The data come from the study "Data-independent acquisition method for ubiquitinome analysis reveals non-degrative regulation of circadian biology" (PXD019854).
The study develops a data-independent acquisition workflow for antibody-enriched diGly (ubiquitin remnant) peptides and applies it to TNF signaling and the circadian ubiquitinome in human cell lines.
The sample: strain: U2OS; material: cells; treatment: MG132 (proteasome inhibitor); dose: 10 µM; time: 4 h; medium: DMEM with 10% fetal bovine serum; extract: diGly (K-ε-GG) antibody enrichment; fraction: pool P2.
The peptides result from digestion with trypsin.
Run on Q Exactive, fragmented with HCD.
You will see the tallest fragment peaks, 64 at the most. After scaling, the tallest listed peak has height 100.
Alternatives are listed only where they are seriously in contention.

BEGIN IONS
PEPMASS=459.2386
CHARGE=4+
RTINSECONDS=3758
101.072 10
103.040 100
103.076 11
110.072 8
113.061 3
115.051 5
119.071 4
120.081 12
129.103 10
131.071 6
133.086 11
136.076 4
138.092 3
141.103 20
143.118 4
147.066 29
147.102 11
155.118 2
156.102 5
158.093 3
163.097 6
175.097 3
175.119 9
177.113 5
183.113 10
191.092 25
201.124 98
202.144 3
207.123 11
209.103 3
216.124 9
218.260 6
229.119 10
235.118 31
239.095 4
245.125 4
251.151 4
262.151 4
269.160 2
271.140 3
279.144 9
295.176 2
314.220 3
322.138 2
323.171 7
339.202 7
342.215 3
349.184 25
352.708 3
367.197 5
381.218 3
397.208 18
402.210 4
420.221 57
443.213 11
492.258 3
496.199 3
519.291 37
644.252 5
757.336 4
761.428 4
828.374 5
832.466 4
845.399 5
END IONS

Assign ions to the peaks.
  175.12 y1 +R
  262.15 y2 +S
  349.18 y3 +S
  175.10 y3(2+)
  420.22 y4 +A
  519.29 y5 +V
  761.43 y6 +K[GG]
  381.22 y6(2+)
  832.47 y7 +A
  229.12 b2 +DL
  158.09 y1-NH3
  245.13 y2-NH3
  402.21 y4-H2O
  201.12 a2
  101.07 imm. Q
  110.07 imm. H
  120.08 imm. F

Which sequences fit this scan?
DLQTM[Oxidation]HFLAK[GG]VASSR - secure

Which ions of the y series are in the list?
y1, y2, y3, y4, y5, y6 and y7.

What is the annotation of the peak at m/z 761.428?
For m/z 761.428, the assignment is y6: the last 6 residues (KVASSR), charge 1+.

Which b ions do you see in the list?
b2.

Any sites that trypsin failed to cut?
None were missed.